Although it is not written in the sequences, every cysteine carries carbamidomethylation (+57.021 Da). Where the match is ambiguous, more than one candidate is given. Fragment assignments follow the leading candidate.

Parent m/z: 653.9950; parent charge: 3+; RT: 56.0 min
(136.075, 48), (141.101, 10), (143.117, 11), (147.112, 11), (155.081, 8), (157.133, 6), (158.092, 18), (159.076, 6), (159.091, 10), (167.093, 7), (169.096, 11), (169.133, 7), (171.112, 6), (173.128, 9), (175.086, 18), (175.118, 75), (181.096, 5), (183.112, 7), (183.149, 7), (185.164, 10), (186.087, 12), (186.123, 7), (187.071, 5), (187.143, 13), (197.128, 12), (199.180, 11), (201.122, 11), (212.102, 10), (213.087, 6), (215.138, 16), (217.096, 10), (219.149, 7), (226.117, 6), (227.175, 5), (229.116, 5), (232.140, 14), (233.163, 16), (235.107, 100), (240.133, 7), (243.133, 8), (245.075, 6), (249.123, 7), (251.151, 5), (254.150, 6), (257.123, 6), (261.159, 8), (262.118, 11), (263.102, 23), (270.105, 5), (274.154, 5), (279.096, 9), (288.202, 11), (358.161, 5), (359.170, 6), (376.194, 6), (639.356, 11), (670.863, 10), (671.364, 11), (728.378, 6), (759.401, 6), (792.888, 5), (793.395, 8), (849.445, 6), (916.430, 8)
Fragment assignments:
m/z 175.12: y1 +R
m/z 639.36: y5
m/z 670.86: y11++
m/z 728.38: y12++ +D
m/z 792.89: y13++ +E
m/z 849.45: y14++ +L
m/z 263.10: b2 +DF
m/z 376.19: b3 +L
m/z 158.09: y1-NH3
m/z 235.11: a2
m/z 358.16: int LED
m/z 671.36: y11++ 13C
m/z 793.40: y13++ 13C
Proposed sequence: DFLEDAFNVNRHIVDR, strong, 90%
Chemical formula: C86H130N26O27
Mass error: +1.7 ppm
Bonds covered: 6 of 15
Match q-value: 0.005
Residues the ladder does not order: D1-F2, A6-R11, H12-D15

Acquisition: Proteins were cut into peptides with trypsin. Fragmentation method: HCD.